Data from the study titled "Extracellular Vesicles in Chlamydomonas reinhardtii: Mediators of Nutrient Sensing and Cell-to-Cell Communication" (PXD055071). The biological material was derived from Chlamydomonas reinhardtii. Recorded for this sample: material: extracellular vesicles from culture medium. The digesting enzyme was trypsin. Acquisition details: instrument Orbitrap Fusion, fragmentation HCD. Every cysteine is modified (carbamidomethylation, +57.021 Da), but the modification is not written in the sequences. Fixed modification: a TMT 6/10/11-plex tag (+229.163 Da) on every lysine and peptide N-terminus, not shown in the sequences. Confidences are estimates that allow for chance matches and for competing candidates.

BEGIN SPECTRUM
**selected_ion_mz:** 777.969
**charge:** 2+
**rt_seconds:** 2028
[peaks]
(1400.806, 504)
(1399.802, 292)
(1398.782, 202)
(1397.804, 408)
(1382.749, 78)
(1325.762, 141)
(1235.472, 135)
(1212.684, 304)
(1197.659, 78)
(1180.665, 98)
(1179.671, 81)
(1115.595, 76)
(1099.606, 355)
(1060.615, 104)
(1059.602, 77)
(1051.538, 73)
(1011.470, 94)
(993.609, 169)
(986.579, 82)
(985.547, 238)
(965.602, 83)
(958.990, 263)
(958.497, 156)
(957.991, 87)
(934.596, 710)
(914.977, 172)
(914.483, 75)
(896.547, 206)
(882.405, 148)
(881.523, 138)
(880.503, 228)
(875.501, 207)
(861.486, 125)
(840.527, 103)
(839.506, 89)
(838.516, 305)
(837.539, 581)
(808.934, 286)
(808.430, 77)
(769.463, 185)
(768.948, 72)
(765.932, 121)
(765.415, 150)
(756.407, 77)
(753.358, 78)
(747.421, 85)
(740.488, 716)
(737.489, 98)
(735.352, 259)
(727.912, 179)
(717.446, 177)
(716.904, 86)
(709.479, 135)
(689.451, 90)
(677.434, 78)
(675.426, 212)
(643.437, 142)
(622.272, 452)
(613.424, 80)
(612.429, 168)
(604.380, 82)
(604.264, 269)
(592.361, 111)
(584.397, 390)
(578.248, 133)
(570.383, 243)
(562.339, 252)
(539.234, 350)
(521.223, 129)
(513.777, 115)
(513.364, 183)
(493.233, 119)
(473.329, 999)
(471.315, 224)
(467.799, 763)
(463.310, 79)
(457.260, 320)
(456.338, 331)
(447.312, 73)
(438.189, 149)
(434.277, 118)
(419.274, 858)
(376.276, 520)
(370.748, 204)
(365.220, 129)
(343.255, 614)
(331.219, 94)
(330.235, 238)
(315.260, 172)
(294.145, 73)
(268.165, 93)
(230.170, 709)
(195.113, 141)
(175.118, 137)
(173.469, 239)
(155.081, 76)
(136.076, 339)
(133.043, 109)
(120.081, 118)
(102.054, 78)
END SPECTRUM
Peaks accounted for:
* 102.054 = Imm-E
* 120.081 = Imm-F
* 136.076 = Imm-Y
* 230.170 = whole tag
* 315.260 = a1
* 343.255 = b1
* 376.276 = y1
* 456.338 = b2
* 562.339 = y3
* 570.383 = b3
* 675.426 = y4
* 689.451 = a4
* 717.446 = b4
* 769.463 = precursor-NH3++
* 880.503 = b5
* 965.602 = a6
* 985.547 = y6
* 993.609 = b6
* 1099.606 = y7
* 1179.671 = b8
* 1180.665 = b8 M+1
* 1212.684 = y8
Top hit: LINFYLGEK
Chance of being right: 99%
Modifications: only the fixed ones; Elemental formula: C69[13C]8H121N13[15N]2O18; Calculated monoisotopic mass: 1553.9223 Da; Explained intensity: 26%; Bonds covered: 7 of 8; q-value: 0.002; Neutral mass: 1553.923 Da